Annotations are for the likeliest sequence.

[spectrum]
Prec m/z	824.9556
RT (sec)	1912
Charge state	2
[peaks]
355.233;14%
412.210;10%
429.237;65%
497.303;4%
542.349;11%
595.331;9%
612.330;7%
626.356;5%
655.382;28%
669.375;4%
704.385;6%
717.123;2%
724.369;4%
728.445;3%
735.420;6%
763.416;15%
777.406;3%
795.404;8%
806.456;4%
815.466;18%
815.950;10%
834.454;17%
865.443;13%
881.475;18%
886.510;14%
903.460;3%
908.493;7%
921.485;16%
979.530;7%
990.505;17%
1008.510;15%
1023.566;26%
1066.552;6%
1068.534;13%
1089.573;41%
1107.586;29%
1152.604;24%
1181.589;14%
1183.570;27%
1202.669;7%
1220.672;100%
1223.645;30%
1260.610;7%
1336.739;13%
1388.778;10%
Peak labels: 355.233 (int(GLAL)), 497.303 (b(6)), 612.330 (y(12)(2+)), 626.356 (b(7)), 704.385 (y(14)(2+)), 728.445 (y(7)), 735.420 (a(8)), 763.416 (b(8)), 806.456 (a(9)), 815.466 (y(8)), 815.950 (precursor-18(2+)), 834.454 (b(9)), 886.510 (y(9)), 903.460 (b(10)-18), 921.485 (b(10)), 990.505 (b(11)-18), 1008.510 (b(11)), 1023.566 (y(10)), 1089.573 (b(12)-18), 1107.586 (b(12)), 1152.604 (y(11)), 1202.669 (b(13)-18), 1220.672 (b(13)), 1223.645 (y(12)), 1336.739 (y(13)), 1388.778 (b(15))
Leading candidate: AGLALAEHASSVLPANK
Conf.: 99%
Monoisotopic mass: 1647.8944 Da
Share of listed intensity explained: 64%
Bond coverage: 12 of 16
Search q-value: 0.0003

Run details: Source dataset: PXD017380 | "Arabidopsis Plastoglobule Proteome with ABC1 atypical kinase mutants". The sample under study is from Arabidopsis thaliana. Recorded for this sample: strain: Col-0; time: 2.5 weeks growth; medium: soil, 16 hour photoperiod. The protease here was trypsin. Analysis was carried out on Q Exactive.